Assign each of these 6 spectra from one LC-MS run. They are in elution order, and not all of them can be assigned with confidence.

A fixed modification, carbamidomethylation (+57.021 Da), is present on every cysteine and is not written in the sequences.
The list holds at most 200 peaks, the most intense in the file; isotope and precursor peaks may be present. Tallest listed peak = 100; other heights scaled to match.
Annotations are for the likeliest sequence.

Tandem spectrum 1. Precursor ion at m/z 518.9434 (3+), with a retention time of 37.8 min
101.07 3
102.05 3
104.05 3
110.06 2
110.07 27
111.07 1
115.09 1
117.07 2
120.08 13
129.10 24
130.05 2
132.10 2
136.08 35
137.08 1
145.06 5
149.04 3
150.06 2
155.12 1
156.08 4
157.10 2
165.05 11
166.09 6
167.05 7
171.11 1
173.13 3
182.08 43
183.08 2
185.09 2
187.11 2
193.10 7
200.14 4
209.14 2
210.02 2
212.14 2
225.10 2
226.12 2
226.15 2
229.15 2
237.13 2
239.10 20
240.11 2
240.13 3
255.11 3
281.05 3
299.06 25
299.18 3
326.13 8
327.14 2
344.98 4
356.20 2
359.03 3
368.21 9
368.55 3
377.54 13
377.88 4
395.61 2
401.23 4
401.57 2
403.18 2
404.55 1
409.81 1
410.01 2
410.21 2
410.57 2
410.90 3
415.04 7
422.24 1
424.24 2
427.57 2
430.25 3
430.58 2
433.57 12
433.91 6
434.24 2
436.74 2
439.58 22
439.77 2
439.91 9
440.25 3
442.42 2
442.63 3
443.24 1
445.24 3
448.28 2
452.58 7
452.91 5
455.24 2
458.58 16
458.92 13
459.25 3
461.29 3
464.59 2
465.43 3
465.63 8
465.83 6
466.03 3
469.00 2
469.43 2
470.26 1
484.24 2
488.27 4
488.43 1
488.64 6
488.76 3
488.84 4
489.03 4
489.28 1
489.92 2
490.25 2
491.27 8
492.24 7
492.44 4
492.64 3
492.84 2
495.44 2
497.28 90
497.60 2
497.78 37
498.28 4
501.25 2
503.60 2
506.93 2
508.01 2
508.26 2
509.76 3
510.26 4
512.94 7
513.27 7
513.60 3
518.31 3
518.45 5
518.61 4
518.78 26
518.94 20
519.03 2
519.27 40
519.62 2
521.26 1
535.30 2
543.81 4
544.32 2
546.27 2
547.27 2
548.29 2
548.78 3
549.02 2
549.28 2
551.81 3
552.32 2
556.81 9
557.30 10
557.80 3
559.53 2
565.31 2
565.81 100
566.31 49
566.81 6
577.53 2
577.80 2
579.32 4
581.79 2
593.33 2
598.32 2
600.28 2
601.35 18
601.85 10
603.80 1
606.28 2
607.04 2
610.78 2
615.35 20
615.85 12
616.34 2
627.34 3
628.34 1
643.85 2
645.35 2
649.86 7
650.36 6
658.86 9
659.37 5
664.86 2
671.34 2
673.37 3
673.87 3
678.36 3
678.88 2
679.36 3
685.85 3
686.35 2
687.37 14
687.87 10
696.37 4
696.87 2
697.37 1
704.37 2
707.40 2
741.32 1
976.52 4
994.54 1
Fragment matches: [(182.08, "y1"), (239.10, "y2"), (326.13, "y3"), (299.18, "b5++"), (439.77, "b8++"), (497.28, "b9++"), (565.81, "b10++"), (615.35, "b11++"), (658.86, "b12++"), (687.37, "b13++"), (548.78, "y10-H2O++"), (976.52, "b9-NH3"), (488.76, "b9-NH3++"), (556.81, "b10-H2O++"), (557.30, "b10-NH3++"), (649.86, "b12-H2O++"), (678.36, "b13-H2O++"), (200.14, "a2"), (512.94, "precursor-H2O+++"), (518.94, "precursor+++"), (117.07, "internal-SG-CO"), (145.06, "internal-SG"), (171.11, "internal-LG"), (187.11, "internal-VS"), (209.14, "internal-HV-CO"), (237.13, "internal-HV"), (110.07, "imm. H"), (136.08, "imm. Y"), (111.07, "imm. H iso1"), (137.08, "imm. Y iso1"), (183.08, "y1 iso1"), (240.11, "y2 iso1"), (327.14, "y3 iso1"), (497.78, "b9++ iso1"), (513.27, "precursor-H2O+++ iso1"), (513.60, "precursor-H2O+++ iso2"), (549.28, "y10-H2O++ iso1"), (557.80, "b10-NH3++ iso1"), (566.31, "b10++ iso1"), (566.81, "b10++ iso2"), (615.85, "b11++ iso1"), (650.36, "b12-H2O++ iso1"), (659.37, "b12++ iso1"), (687.87, "b13++ iso1")]
Likeliest peptide: NLGRRLPADHVSGY
Probability: 90%
Molecular formula: C67H107N23O20
Precursor mass error: +1.3 ppm
Matched intensity: 49%
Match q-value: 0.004
Protein match: E3 ubiquitin-protein ligase HECW2 (HECW2, Q9P2P5)

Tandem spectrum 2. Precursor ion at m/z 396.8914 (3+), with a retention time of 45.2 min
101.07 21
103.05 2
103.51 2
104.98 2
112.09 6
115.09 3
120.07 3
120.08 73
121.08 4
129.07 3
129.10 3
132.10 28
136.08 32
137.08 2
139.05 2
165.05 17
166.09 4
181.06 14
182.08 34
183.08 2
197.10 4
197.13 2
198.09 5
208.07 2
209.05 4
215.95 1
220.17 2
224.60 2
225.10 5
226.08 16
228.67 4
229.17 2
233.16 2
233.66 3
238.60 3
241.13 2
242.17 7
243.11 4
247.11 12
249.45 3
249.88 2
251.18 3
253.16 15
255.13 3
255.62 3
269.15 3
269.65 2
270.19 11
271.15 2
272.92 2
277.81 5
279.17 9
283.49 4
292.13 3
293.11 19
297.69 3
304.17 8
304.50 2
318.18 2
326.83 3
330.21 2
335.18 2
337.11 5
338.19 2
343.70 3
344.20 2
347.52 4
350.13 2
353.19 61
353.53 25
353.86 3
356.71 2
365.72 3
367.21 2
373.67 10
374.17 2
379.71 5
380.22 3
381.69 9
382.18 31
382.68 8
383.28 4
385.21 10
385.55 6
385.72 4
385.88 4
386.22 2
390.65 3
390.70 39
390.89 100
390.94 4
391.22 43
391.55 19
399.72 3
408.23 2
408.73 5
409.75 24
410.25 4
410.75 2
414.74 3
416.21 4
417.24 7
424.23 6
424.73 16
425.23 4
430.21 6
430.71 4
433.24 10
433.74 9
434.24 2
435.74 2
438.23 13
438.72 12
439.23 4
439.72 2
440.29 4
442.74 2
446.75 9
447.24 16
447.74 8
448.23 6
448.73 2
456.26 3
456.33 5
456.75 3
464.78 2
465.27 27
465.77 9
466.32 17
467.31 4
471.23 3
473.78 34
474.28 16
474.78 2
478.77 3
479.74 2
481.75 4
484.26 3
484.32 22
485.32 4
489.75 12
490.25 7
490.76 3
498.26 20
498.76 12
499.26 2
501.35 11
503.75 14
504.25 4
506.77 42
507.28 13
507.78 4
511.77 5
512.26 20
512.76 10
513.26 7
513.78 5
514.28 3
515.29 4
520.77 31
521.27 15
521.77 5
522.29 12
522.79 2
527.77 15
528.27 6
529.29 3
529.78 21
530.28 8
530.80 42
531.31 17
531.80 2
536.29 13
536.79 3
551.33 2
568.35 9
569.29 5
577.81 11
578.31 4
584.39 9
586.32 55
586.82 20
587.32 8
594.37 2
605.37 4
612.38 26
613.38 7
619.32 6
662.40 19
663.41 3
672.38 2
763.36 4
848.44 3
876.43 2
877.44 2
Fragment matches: [(132.10, "y1"), (279.17, "y2"), (605.37, "y5"), (662.40, "y6"), (409.75, "y7++"), (473.78, "y8++"), (530.80, "y9++"), (243.11, "b2"), (529.29, "b9++"), (465.27, "y8-NH3++"), (522.29, "y9-NH3++"), (225.10, "b2-H2O"), (226.08, "b2-NH3"), (255.13, "b4-H2O++"), (255.62, "b4-NH3++"), (390.70, "b7-NH3++"), (446.75, "b8-H2O++"), (447.24, "b8-NH3++"), (520.77, "b9-NH3++"), (101.07, "a1"), (390.89, "precursor-H2O+++"), (271.15, "internal-RGG"), (474.28, "internal-GRIF"), (112.09, "imm. R-NH3"), (120.08, "imm. F"), (121.08, "imm. F iso1"), (391.22, "precursor-H2O+++ iso1"), (410.25, "y7++ iso1"), (410.75, "y7++ iso2"), (447.74, "b8-NH3++ iso1"), (465.77, "y8-NH3++ iso1"), (521.27, "b9-NH3++ iso1"), (521.77, "b9-NH3++ iso2"), (522.79, "y9-NH3++ iso1"), (531.31, "y9++ iso1"), (663.41, "y6 iso1")]
Likeliest peptide: QNQRGGRIFL
Probability: 99%
Molecular formula: C51H85N19O14
Precursor mass error: +0.0 ppm
Matched intensity: 36%
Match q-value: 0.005
Protein match: Ferritin heavy chain (FTH1, P02794)

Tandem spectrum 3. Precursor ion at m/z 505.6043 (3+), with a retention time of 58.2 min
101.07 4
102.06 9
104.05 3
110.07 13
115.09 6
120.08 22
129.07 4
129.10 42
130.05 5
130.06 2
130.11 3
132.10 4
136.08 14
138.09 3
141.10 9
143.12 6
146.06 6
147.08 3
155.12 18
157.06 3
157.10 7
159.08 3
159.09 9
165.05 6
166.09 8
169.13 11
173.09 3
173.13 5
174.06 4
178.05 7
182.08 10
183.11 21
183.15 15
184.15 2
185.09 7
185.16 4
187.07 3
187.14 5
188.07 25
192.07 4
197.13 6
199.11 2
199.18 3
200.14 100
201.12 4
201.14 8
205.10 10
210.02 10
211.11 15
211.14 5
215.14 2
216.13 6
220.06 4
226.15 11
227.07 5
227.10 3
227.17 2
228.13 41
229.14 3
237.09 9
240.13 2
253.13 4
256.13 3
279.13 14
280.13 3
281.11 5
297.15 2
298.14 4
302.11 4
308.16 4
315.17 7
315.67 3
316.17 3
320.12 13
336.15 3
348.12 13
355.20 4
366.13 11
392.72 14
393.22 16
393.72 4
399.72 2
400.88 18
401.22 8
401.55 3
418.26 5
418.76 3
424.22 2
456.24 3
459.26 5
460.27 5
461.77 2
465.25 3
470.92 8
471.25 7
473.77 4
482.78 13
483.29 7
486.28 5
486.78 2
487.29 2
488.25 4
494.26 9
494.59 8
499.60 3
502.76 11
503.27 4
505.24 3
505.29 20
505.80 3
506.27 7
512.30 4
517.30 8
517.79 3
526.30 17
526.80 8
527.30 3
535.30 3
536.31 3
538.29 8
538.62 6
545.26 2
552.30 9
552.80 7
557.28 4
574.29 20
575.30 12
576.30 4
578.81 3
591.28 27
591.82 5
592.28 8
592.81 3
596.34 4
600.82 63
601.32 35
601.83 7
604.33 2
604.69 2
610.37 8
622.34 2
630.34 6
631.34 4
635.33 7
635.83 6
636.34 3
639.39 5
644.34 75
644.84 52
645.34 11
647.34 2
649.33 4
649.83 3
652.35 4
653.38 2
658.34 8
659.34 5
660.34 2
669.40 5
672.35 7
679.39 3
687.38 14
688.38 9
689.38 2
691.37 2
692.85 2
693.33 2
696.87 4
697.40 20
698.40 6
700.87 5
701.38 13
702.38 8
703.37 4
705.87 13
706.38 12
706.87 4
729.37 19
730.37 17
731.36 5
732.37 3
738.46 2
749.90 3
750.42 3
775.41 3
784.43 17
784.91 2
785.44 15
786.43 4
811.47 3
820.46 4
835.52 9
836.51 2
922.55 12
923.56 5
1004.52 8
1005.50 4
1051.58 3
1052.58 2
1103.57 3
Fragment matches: no ion series assigned
Likeliest peptide: no confident match

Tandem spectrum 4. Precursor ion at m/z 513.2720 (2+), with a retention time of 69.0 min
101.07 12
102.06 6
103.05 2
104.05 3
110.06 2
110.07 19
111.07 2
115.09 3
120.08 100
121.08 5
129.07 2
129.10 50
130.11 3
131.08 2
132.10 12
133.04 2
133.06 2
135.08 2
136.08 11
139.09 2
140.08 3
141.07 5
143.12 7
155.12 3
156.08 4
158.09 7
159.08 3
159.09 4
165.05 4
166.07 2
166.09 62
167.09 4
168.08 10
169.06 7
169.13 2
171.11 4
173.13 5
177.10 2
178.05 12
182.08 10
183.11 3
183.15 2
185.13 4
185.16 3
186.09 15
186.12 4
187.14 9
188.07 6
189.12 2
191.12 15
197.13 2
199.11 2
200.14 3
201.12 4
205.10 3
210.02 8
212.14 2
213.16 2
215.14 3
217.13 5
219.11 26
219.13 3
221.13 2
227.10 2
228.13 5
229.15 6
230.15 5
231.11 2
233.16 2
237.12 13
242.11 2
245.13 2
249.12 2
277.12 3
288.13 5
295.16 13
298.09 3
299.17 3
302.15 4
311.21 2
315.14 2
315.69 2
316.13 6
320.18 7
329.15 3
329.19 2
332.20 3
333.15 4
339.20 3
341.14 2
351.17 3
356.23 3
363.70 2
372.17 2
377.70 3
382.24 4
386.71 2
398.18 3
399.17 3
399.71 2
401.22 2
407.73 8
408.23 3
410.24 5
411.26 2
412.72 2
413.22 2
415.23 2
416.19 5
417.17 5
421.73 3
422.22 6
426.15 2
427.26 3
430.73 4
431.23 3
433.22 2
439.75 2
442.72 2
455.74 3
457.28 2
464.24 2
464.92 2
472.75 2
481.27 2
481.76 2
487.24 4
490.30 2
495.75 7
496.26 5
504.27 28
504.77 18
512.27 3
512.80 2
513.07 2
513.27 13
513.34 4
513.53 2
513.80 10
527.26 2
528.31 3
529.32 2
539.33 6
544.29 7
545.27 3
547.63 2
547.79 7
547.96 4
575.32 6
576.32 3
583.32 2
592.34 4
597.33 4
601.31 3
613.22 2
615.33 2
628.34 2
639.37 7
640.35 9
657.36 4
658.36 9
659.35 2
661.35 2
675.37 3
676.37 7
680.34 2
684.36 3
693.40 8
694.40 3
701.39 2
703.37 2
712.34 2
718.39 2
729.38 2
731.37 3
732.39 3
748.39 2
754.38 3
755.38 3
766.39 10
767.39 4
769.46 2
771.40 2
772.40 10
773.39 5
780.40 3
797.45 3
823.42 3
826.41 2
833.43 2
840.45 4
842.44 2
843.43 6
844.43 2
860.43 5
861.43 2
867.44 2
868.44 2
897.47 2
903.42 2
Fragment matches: [(166.09, "y1"), (237.12, "y2"), (351.17, "y3"), (464.24, "y4"), (592.34, "y5"), (693.40, "y6"), (840.45, "y7"), (897.47, "y8"), (186.09, "b2"), (333.15, "b3"), (675.37, "b6"), (430.73, "b8++"), (219.11, "y2-H2O"), (575.32, "y5-NH3"), (676.37, "y6-NH3"), (823.42, "y7-NH3"), (168.08, "b2-H2O"), (169.06, "b2-NH3"), (315.14, "b3-H2O"), (316.13, "b3-NH3"), (416.19, "b4-H2O"), (417.17, "b4-NH3"), (544.29, "b5-H2O"), (545.27, "b5-NH3"), (657.36, "b6-H2O"), (658.36, "b6-NH3"), (329.19, "b6-H2O++"), (771.40, "b7-H2O"), (772.40, "b7-NH3"), (842.44, "b8-H2O"), (843.43, "b8-NH3"), (421.73, "b8-H2O++"), (422.22, "b8-NH3++"), (101.07, "a1"), (158.09, "a2"), (504.27, "precursor-H2O++"), (177.10, "internal-GF-CO"), (200.14, "internal-IN-CO"), (205.10, "internal-GF"), (212.14, "internal-TK-H2O"), (221.13, "internal-FT-CO"), (228.13, "internal-IN"), (230.15, "internal-TK"), (231.11, "internal-FT-H2O"), (249.12, "internal-FT"), (299.17, "internal-INA"), (356.23, "internal-KIN"), (427.26, "internal-KINA"), (457.28, "internal-TKIN"), (490.30, "internal-FTKI"), (120.08, "imm. F"), (121.08, "imm. F iso1"), (167.09, "y1 iso1"), (431.23, "b8++ iso1"), (504.77, "precursor-H2O++ iso1"), (659.35, "b6-NH3 iso1"), (694.40, "y6 iso1"), (773.39, "b7-NH3 iso1"), (844.43, "b8-NH3 iso1")]
Likeliest peptide: QGFTKINAF
Probability: 95%
Molecular formula: C48H72N12O13
Precursor mass error: -4.6 ppm
Matched intensity: 46%
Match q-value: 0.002
Protein match: FERM, ARHGEF and pleckstrin domain-containing protein 1 (FARP1, Q9Y4F1)

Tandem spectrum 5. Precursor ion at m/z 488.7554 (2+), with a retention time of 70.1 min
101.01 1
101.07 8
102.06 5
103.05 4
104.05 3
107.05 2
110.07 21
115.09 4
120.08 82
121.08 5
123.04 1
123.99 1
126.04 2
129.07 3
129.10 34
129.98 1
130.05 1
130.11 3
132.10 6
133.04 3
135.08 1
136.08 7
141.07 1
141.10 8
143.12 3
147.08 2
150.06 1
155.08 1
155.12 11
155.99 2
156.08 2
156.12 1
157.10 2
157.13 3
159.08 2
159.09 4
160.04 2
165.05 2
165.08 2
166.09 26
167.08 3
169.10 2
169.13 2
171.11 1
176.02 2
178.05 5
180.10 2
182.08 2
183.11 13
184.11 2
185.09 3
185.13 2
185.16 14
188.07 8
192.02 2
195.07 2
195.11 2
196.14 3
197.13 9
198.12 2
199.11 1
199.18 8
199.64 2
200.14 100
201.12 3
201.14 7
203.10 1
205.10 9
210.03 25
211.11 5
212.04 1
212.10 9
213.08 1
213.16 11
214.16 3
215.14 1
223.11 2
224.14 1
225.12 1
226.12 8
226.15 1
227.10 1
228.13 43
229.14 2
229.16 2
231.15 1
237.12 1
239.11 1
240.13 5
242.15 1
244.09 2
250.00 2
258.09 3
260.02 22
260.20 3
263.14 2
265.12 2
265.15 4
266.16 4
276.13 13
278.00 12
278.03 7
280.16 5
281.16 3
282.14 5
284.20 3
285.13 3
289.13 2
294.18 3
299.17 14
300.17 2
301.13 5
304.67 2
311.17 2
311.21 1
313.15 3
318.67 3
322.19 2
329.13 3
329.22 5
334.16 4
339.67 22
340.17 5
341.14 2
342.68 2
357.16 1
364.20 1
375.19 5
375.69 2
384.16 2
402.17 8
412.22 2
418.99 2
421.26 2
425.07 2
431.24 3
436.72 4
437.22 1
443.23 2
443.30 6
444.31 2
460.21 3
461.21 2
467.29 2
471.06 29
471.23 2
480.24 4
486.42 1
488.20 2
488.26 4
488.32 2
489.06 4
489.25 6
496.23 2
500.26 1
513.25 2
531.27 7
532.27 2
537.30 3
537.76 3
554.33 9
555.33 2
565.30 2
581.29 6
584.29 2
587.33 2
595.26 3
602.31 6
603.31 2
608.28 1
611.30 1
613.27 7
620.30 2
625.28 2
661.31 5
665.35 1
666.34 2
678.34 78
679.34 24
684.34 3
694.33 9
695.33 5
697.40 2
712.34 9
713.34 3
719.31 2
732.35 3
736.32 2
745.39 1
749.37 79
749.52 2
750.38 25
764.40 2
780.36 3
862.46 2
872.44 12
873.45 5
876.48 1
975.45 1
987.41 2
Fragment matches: [(166.09, "y1"), (322.19, "y2"), (421.26, "y3"), (581.29, "y4"), (678.34, "y5"), (339.67, "y5++"), (749.37, "y6"), (375.19, "y6++"), (862.46, "y7"), (228.13, "b2"), (299.17, "b3"), (661.31, "y5-NH3"), (732.35, "y6-NH3"), (211.11, "b2-NH3"), (281.16, "b3-H2O"), (282.14, "b3-NH3"), (200.14, "a2"), (480.24, "precursor-NH3++"), (141.10, "internal-AP-CO"), (157.13, "internal-IA-CO"), (169.10, "internal-AP"), (185.13, "internal-IA"), (258.09, "internal-PC"), (329.13, "internal-APC"), (357.16, "internal-PCV"), (120.08, "imm. F"), (133.04, "imm. C(cam)"), (121.08, "imm. F iso1"), (201.14, "a2 iso1"), (229.14, "b2 iso1"), (300.17, "b3 iso1"), (340.17, "y5++ iso1"), (375.69, "y6++ iso1"), (679.34, "y5 iso1"), (750.38, "y6 iso1")]
Likeliest peptide: NIAPCVRF
Probability: 95%
Molecular formula: C43H69N13O11S
Precursor mass error: +0.2 ppm
Matched intensity: 47%
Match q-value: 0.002
Protein match: Rab effector MyRIP (MYRIP, Q8NFW9)

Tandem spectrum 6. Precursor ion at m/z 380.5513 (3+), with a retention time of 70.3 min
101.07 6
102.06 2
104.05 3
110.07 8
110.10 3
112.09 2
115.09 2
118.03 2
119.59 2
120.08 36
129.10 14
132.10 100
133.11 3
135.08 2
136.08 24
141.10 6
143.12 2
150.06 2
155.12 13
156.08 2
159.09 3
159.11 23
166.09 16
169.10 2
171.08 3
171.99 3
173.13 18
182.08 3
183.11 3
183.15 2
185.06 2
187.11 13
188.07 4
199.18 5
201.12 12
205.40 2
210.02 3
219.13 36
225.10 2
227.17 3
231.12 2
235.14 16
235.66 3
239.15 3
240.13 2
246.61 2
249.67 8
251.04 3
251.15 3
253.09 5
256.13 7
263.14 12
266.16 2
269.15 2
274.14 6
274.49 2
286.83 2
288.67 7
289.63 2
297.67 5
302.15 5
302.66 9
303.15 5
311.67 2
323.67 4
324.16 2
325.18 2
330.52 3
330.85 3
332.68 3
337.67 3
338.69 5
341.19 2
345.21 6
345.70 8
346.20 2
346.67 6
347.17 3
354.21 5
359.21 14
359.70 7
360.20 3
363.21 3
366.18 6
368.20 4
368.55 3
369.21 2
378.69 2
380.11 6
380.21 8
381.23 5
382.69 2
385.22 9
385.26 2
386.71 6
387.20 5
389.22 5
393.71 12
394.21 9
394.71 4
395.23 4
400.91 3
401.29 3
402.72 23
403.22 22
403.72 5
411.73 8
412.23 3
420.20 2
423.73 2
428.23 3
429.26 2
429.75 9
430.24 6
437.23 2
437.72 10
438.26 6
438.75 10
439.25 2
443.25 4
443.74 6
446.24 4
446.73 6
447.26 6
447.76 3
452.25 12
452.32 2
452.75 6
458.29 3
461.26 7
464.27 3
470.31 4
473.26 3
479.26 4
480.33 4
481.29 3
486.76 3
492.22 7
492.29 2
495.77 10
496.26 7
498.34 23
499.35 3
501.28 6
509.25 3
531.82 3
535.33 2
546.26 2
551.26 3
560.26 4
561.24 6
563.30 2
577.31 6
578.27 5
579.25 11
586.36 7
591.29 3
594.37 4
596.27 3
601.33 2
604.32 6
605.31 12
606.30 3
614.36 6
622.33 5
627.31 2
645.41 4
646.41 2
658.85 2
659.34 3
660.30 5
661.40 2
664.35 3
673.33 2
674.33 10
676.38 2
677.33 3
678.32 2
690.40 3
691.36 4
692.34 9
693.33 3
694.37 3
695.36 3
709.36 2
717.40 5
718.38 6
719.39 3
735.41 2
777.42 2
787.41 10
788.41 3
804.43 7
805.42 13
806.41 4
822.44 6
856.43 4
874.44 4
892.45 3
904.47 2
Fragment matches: [(132.10, "y1"), (219.13, "y2"), (509.25, "b4"), (622.33, "b5"), (311.67, "b5++"), (735.41, "b6"), (368.20, "b6++"), (822.44, "b7"), (411.73, "b7++"), (461.26, "b8++"), (201.12, "y2-H2O"), (239.15, "b2-H2O"), (240.13, "b2-NH3"), (120.08, "b2-H2O++"), (492.22, "b4-NH3"), (246.61, "b4-NH3++"), (604.32, "b5-H2O"), (605.31, "b5-NH3"), (302.66, "b5-H2O++"), (717.40, "b6-H2O"), (718.38, "b6-NH3"), (359.21, "b6-H2O++"), (359.70, "b6-NH3++"), (804.43, "b7-H2O"), (805.42, "b7-NH3"), (402.72, "b7-H2O++"), (403.22, "b7-NH3++"), (904.47, "b8-NH3"), (452.25, "b8-H2O++"), (495.77, "b9-H2O++"), (496.26, "b9-NH3++"), (101.07, "a1"), (159.11, "internal-SV-CO"), (169.10, "internal-SV-H2O"), (187.11, "internal-SV"), (199.18, "internal-LL-CO"), (225.10, "internal-DH-CO"), (227.17, "internal-LL"), (251.15, "internal-HL"), (253.09, "internal-DH"), (256.13, "internal-SVS-H2O"), (274.14, "internal-SVS"), (366.18, "internal-DHL"), (479.26, "internal-DHLL"), (110.07, "imm. H"), (133.11, "y1 iso1"), (403.72, "b7-NH3++ iso1"), (412.23, "b7++ iso1"), (452.75, "b8-H2O++ iso1"), (606.30, "b5-NH3 iso1"), (719.39, "b6-NH3 iso1")]
Likeliest peptide: QKDHLLSVSL
Probability: 95%
Molecular formula: C50H86N14O16
Precursor mass error: -2.2 ppm
Matched intensity: 42%
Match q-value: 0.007
Protein match: WD repeat-containing protein 1 (WDR1, O75083)

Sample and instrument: The material is from Homo sapiens. Sarkosyl-insoluble filaments were extracted from cortex of individuals with FTLD-TDP Type C and analysed by chymotryptic peptide mass spectrometry. The aim was to identify the proteins that make up the filaments, including ANXA11 together with TDP-43. Runs are STAGE-tip peptide fractions from two individuals. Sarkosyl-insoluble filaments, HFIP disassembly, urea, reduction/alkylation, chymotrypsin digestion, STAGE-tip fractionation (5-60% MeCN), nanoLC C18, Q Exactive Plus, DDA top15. Recorded for this sample: material: prefrontal cortex, sarkosyl-insoluble filament extract; clinical group: FTLD-TDP type C; extract: sarkosyl-insoluble, chymotrypsin digest; fraction: 4. Digestion enzyme: chymotrypsin. Precursors were fragmented using HCD; instrument: Q Exactive Plus.